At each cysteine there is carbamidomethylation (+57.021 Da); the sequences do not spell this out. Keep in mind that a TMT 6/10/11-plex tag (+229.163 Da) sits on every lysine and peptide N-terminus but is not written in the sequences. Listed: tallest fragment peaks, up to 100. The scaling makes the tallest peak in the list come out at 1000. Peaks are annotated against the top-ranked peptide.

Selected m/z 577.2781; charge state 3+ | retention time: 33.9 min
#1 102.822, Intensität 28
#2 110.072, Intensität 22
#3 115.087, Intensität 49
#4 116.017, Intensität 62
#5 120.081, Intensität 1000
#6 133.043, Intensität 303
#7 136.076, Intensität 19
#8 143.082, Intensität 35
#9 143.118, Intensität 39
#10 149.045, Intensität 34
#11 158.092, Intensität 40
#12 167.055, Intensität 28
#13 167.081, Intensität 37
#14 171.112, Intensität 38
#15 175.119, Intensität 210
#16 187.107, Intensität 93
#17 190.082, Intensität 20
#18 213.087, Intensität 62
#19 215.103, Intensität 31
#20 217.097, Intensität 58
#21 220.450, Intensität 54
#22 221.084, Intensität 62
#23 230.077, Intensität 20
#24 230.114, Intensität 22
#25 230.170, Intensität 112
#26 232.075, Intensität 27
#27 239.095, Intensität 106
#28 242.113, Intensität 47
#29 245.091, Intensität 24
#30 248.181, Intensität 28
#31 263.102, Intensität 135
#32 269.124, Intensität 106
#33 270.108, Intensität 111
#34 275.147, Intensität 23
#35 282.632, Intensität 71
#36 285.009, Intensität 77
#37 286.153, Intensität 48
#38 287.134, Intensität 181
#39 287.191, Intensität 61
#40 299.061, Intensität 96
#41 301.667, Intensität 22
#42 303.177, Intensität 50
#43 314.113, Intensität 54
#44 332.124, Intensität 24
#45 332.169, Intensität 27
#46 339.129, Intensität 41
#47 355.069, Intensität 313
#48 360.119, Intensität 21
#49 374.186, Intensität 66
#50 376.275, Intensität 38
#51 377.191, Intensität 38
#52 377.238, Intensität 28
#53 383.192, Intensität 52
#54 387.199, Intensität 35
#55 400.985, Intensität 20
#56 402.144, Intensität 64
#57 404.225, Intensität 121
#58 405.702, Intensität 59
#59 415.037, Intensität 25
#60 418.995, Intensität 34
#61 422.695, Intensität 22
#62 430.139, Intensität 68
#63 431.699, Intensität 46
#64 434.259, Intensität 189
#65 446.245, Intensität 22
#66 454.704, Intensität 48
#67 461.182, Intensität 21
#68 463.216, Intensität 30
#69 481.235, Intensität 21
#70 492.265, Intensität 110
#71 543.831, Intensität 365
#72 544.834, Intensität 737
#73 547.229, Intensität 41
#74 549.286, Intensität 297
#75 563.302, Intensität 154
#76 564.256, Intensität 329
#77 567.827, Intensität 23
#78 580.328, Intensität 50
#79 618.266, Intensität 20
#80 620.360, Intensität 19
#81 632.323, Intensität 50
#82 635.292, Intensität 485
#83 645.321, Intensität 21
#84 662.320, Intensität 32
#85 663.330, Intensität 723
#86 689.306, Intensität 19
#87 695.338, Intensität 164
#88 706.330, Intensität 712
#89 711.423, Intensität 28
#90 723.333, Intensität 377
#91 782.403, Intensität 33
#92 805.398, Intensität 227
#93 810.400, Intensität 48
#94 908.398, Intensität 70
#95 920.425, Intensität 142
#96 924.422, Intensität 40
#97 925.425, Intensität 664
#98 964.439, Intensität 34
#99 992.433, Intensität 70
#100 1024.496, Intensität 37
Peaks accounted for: y1 at 175.119, y2 at 303.177, y3 at 404.225, y4 at 564.256, y4^2 at 282.632, y5 at 635.292, y6 at 706.330, y7 at 805.398, y8 at 920.425, b1 at 287.191, b2 at 434.259, b3 at 549.286, b4 at 663.330, b5 at 810.400, b6 at 925.425, b7 at 1024.496, y1-NH3 at 158.092, y2-NH3 at 286.153, y3-NH3 at 387.199, y4-NH3 at 547.229, y5-NH3 at 618.266, y6-NH3 at 689.306, b4-H2O at 645.321, b6-NH3 at 908.398, a5 at 782.403, internal-AA-CO at 115.087, internal-AA at 143.082, internal-VA-CO at 143.118, internal-VA at 171.112, internal-DV-CO at 187.107, internal-DV at 215.103, internal-DN at 230.077, internal-TQ at 230.114, internal-AC at 232.075, internal-FD at 263.102, internal-ACTQ at 461.182, imm F at 120.081, imm C(cam) at 133.043, whole tag at 230.170
Likeliest peptide: GFDNFDVAACTQR
Probability correct: 99%
Alternative assignments: nothing close
Elemental formula: C71[13C]4H113N20[15N]O24S
Theoretical neutral mass: 1728.8093 Da
Explained intensity: 58%
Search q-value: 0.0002
Measured neutral mass: 1728.812 Da
Order not fixed by the main ion series: none

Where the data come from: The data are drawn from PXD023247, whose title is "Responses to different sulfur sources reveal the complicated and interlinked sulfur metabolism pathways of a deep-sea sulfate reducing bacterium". Material from Oceanidesulfovibrio marinus was analysed. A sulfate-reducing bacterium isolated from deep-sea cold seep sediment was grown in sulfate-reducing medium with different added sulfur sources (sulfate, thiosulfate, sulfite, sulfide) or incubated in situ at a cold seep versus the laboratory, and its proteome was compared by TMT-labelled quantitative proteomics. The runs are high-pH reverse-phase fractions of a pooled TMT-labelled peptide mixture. Sample conditions: run type: fraction series; strain: CS1; material: cells. The protease used was trypsin. Acquired on Q Exactive Plus with HCD.